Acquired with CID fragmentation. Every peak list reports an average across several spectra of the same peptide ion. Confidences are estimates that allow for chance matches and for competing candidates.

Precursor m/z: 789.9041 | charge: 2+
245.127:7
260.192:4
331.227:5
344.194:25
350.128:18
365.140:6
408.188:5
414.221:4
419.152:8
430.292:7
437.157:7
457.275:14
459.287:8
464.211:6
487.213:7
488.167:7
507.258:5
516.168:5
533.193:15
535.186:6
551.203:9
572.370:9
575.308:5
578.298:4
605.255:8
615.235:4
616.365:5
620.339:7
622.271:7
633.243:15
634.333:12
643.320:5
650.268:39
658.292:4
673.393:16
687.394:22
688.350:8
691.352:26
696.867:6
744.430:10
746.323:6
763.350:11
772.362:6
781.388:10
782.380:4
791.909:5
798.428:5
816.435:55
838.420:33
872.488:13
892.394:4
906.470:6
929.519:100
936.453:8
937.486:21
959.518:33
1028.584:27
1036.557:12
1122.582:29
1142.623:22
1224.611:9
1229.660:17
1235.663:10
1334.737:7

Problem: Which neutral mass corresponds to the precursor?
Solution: That works out to 1577.794 Da: (m/z − 1.00728) × 2.

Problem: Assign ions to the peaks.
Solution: y2 at 260.192, y3 at 331.227, b3 at 350.128, internal YSN at 365.140, b4-18 at 419.152, b4 at 437.157, y4 at 459.287, internal YSNV at 464.211, b5-18 at 533.193, b5 at 551.203, y5 at 572.370, a6 at 622.271, b6-17 at 633.243, b6 at 650.268, y6 at 687.394, y12-17^2 at 688.350, y12^2 at 696.867, b7-17 at 746.323, b7 at 763.350, prec-17^2 at 781.388, y7-18 at 798.428, y7 at 816.435, b8 at 892.394, y8 at 929.519, y9 at 1028.584, y10 at 1142.623, y11 at 1229.660

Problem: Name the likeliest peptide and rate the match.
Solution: DAYSNVLEDLQALK
ID confidence: secure, 99%

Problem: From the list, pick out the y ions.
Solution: y2, y3, y4, y5, y6, y7, y8, y9, y10, y11 and y12.

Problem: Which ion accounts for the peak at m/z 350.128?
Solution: You are looking at b3 at m/z 350.128, which corresponds to the first 3 residues (DAY), charge 1+.